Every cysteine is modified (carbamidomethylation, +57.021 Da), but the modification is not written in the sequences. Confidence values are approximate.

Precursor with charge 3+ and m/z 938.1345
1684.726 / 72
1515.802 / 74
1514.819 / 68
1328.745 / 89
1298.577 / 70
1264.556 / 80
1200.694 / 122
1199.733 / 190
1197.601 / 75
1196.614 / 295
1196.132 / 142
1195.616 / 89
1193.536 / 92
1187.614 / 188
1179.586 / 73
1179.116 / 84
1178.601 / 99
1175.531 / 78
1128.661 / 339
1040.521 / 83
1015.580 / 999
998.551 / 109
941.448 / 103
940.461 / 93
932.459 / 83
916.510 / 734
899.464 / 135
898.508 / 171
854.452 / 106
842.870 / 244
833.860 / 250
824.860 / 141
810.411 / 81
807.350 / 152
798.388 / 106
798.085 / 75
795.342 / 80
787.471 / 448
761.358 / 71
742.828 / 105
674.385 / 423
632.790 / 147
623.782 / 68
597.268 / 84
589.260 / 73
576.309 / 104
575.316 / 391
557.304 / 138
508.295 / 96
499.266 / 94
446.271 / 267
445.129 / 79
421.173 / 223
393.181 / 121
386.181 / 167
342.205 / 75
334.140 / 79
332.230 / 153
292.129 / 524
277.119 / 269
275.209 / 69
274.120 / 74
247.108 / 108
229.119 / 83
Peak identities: 275.209 y2, 332.230 y3, 446.271 y4, 575.316 y5, 674.385 y6, 787.471 y7, 916.510 y8, 1015.580 y9, 508.295 y9²⁺, 1128.661 y10, 1328.745 y12, 1514.819 y14, 1196.614 y22²⁺, 292.129 b3, 421.173 b4, 589.260 b6, 1298.577 b12, 742.828 b14²⁺, 807.350 b15²⁺, 1684.726 b16, 842.870 b16²⁺, 557.304 y5-H2O, 898.508 y8-H2O, 998.551 y9-NH3, 1187.614 y22-H2O²⁺, 274.120 b3-H2O, 899.464 b9-H2O, 833.860 b16-H2O²⁺, 393.181 a4, 932.459 p-NH3³⁺, 229.119 internal VE, 277.119 internal FE, 334.140 internal GFE, 342.205 internal IVE
Assignment: SGFEPASLKEEVGEEAIVELVENGKK + an aluminium ion in place of three protons (+23.958 Da) (site open)
ID confidence: fairly high
Measured neutral mass: 2811.382 Da

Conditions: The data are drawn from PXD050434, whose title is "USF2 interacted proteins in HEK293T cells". This sample is of Homo sapiens origin. Experimental condition: strain: HEK293T; material: cells; genotype: overexpression of GFP-USF2; treatment: GFP-Trap pull-down (bait GFP-USF2); extract: GFP-Trap eluate. Digest: trypsin. Run on Orbitrap Exploris 240, fragmented with HCD.